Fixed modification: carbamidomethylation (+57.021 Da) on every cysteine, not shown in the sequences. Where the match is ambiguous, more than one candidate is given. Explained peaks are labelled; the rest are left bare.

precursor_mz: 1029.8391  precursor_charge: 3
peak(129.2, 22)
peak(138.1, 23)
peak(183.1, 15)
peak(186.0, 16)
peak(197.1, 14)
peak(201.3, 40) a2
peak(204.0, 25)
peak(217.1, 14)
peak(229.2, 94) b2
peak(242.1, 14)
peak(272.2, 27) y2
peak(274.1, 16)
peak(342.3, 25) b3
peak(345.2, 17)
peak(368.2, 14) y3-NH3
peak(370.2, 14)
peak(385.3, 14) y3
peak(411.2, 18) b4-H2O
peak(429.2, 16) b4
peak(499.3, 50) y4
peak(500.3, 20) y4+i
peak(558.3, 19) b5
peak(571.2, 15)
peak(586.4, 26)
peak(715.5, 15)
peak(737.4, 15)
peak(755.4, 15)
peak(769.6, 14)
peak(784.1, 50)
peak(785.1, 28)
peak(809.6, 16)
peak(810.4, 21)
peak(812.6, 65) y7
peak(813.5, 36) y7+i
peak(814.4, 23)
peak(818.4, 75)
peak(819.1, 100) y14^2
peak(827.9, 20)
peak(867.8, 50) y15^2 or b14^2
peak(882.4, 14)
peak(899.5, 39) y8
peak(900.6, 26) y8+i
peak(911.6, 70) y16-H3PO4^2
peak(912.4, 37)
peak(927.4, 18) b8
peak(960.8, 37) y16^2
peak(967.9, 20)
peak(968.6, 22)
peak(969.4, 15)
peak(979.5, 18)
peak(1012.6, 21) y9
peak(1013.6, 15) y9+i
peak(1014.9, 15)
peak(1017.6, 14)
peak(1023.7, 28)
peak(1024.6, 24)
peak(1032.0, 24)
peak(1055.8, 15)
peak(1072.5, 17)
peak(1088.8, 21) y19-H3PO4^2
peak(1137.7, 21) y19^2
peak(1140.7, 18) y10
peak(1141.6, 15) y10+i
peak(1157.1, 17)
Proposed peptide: VELSEQQLQLWPS[Phospho]DVDKLSPTDNLPR
P(correct): 0.98
Modifications: phosphorylation on S13
Formula: C132H212N35O48P
Precursor error: -0.2 ppm
Matched intensity: 52%
Cleavages seen: 15 of 25
Source protein: 2',3'-cyclic-nucleotide 3'-phosphodiesterase (CNP, P09543)
Protein positions: 300-325
Species: Homo sapiens
Measured neutral mass: 3086.495 Da

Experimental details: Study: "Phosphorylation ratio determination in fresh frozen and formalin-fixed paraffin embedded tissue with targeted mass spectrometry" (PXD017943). Species: Homo sapiens. Sample conditions: material: fresh frozen brain tissue; clinical group: normal brain. Analysis was carried out on Orbitrap Fusion Lumos. MS2 resolution: low (0.5 m/z tolerance).